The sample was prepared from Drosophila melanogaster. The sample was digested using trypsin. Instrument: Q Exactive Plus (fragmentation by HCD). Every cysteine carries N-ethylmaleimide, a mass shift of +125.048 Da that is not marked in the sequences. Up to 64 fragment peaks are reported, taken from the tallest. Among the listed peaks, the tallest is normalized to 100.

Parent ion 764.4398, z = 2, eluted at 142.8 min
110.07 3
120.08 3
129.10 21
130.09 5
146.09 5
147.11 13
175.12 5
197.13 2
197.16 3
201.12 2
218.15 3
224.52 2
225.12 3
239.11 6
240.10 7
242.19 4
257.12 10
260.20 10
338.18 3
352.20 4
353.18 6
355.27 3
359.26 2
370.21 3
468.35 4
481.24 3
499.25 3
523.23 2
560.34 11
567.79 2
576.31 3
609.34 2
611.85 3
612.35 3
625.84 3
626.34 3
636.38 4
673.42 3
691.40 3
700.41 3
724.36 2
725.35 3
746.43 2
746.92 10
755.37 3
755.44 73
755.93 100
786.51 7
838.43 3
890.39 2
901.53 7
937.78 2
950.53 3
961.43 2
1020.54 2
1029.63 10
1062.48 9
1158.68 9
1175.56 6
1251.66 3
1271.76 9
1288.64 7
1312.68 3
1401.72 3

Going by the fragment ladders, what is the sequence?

The precursor has m/z 764.4398 and charge 2+, which gives a neutral mass of 1526.865 Da.

y ions read from the C-terminal end; the starting point is water plus a proton (19.018):
y1 147.11: +128.09 = K
y2 260.20: +113.09 = L/I
y3 359.26: +99.06 = V
y5 560.34: +201.08 = a gap that may be N + S (this step gives no order)
y6 673.42: +113.08 = L/I
y7 786.51: +113.09 = L/I
y8 901.53: +115.02 = D
y9 1029.63: +128.10 = K
y10 1158.68: +129.05 = E
y11 1271.76: +113.08 = L/I
End of the y ladder to MH+: 256.11 = a mass that would fit Q + Q

For the b series, read from the N-terminus and start from a proton (1.007):
b2 257.12: +256.11 = a mass that would fit Q + Q
b3 370.21: +113.09 = L/I
b4 499.25: +129.04 = E

So far the sequence reads [256.11]LEKDLL[201.08]VLK, with masses in place of the unread parts. Mass does not tell L from I, so L stands for either.

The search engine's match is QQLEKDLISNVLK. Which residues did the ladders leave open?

QQ weighs 256.117, for the gap of 256.11.
SN weighs 201.075, for the gap of 201.08.
Its calculated mass is 1526.867 Da, and the precursor gives 1526.865.

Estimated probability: 0.99
Peak identities: y1 147.11, y2 260.20, y3 359.26, y5 560.34, y6 673.42, y7 786.51, y8 901.53, y9 1029.63, y10 1158.68, y11 1271.76, y11 2+ 636.38, y12 2+ 700.41, b2 257.12, b3 370.21, b4 499.25, y1-H2O 129.10, y1-NH3 130.09, y12-H2O 2+ 691.40, b2-H2O 239.11, b2-NH3 240.10, b3-H2O 352.20, b3-NH3 353.18, b4-H2O 481.24, b5-H2O 609.34, b6-H2O 724.36, b6-NH3 725.35, b7-NH3 838.43, b8-H2O 950.53, b10-H2O 2+ 576.31, b11-NH3 1251.66, b11-H2O 2+ 625.84, b11-NH3 2+ 626.34, precursor-H2O 2+ 755.44, precursor-NH3 2+ 755.93, int. IS 201.12
Further peaks fit a co-eluting peptide: KLLLTAIDCTDAK (2+), giving y2 218.15, b2 242.19, b3 355.27, b4 468.35, y7 890.39, y8 961.43, y9 1062.48, y10 1175.56, y11 1288.64, b11 1312.68, y12 1401.72